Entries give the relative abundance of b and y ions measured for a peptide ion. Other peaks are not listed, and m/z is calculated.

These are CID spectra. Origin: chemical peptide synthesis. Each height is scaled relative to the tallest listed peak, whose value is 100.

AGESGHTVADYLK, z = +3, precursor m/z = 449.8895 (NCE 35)
129.066  3 "b2"; 147.113  1 "y1"; 212.134  1 "y3 2+"; 258.108  7 "b3"; 260.197  1 "y2"; 269.647  1 "y4 2+"; 270.114  1 "b6 2+"; 305.166  1 "y5 2+"; 320.638  1 "b7 2+"; 345.140  4 "b4"
354.700  1 "y6 2+"; 370.172  6 "b8 2+"; 402.162  1 "b5"; 405.224  2 "y7 2+"; 405.691  2 "b9 2+"; 423.260  6 "y3"; 463.204  1 "b10 2+"; 473.753  2 "y8 2+"; 502.264  19 "y9 2+"; 538.287  4 "y4"
539.221  2 "b6"; 544.736  1 "b11 2+"; 545.780  50 "y10 2+"; 601.278  52 "b12 2+"; 609.324  14 "y5"; 610.301  100 "y11 2+"; 638.812  56 "y12 2+"; 708.393  1 "y6"; 739.337  1 "b8"; 809.440  1 "y7"
810.374  1 "b9"; 925.401  1 "b10"; 1003.521  1 "y9"; 1088.464  1 "b11"; 1090.553  1 "y10"

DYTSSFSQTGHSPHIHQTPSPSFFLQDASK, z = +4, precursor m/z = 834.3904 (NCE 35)
234.145  1 "y2"; 279.098  8 "b2"; 305.182  6 "y3"; 380.145  6 "b3"; 404.714  5 "y7 2+"; 420.209  7 "y4"; 467.177  1 "b4"; 478.248  7 "y8 2+"; 511.552  1 "b14 3+"; 521.764  1 "y9 2+"
548.267  24 "y5"; 549.246  5 "b15 3+"; 554.209  2 "b5"; 570.290  53 "y10 2+"; 594.933  3 "b16 3+"; 601.641  1 "y16 3+"; 613.806  3 "y11 2+"; 637.619  7 "b17 3+"; 649.768  4 "b12 2+"; 661.352  41 "y6"
662.333  100 "y12 2+"; 671.301  28 "b18 3+"; 679.678  6 "y18 3+"; 698.294  1 "b13 2+"; 701.278  6 "b6"; 708.688  4 "y19 3+"; 712.856  10 "y13 2+"; 765.014  20 "b21 3+"; 773.382  8 "y21 3+"; 788.310  37 "b7"
808.420  50 "y7"; 845.415  3 "y15 2+"; 849.751  1 "y23 3+"; 878.761  1 "y24 3+"; 916.368  3 "b8"; 929.765  29 "b25 3+"; 955.488  32 "y8"; 955.924  32 "b17 2+"; 956.795  39 "y26 3+"; 1010.793  23 "b27 3+"
1017.416  5 "b9"; 1019.013  1 "y18 2+"; 1042.520  22 "y9"; 1062.529  3 "y19 2+"; 1073.843  5 "y29 3+"; 1074.438  3 "b10"; 1139.573  29 "y10"; 1147.017  1 "b21 2+"; 1190.533  8 "b22 2+"; 1210.093  1 "y22 2+"
1211.496  2 "b11"; 1226.605  5 "y11"; 1264.067  9 "b23 2+"; 1274.122  1 "y23 2+"; 1298.528  1 "b12"; 1323.658  21 "y12"; 1337.601  4 "b24 2+"; 1394.144  2 "b25 2+"; 1424.706  1 "y13"; 1434.689  1 "y26 2+"
1458.173  1 "b26 2+"; 1478.205  1 "y27 2+"; 1528.729  1 "y28 2+"; 1551.205  1 "b28 2+"; 1594.721  1 "b29 2+"; 1782.783  1 "b16"

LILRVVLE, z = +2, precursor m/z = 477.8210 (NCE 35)
148.060  16 "y1"; 227.175  21 "b2"; 261.145  57 "y2"; 298.218  1 "b5 2+"; 308.195  1 "y5 2+"; 340.259  2 "b3"; 347.752  7 "b6 2+"; 360.213  3 "y3"; 364.737  1 "y6 2+"; 404.294  23 "b7 2+"
421.279  1 "y7 2+"; 459.281  4 "y4"; 496.361  5 "b4"; 595.429  9 "b5"; 615.382  8 "y5"; 694.497  100 "b6"; 728.466  85 "y6"; 807.581  73 "b7"; 841.551  2 "y7"

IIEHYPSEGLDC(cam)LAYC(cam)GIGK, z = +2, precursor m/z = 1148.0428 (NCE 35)
317.218  1 "y3"; 356.218  1 "b3"; 374.240  2 "y4"; 493.277  10 "b4"; 534.270  7 "y5"; 570.290  1 "b10 2+"; 635.302  1 "y11 2+"; 656.340  39 "b5"; 697.334  11 "y6"; 728.334  1 "y13 2+"
753.393  1 "b6"; 764.361  1 "b13 2+"; 768.371  9 "y7"; 771.850  1 "y14 2+"; 799.880  1 "b14 2+"; 820.376  2 "y15 2+"; 840.425  1 "b7"; 881.411  3 "b15 2+"; 881.455  3 "y8"; 901.908  5 "y16 2+"
969.468  8 "b8"; 970.438  29 "y17 2+"; 989.937  1 "b17 2+"; 1026.489  8 "b9"; 1034.959  9 "y18 2+"; 1041.486  24 "y9"; 1046.479  2 "b18 2+"; 1074.990  1 "b19 2+"; 1091.501  3 "y19 2+"; 1139.573  5 "b10"
1156.513  4 "y10"; 1254.600  17 "b11"; 1269.597  2 "y11"; 1326.618  16 "y12"; 1414.631  2 "b12"; 1455.661  3 "y13"; 1527.715  6 "b13"; 1542.693  5 "y14"; 1598.752  10 "b14"; 1639.745  100 "y15"
1761.815  8 "b15"; 1802.809  13 "y16"; 1921.846  2 "b16"; 1939.868  1 "y17"; 1978.867  1 "b17"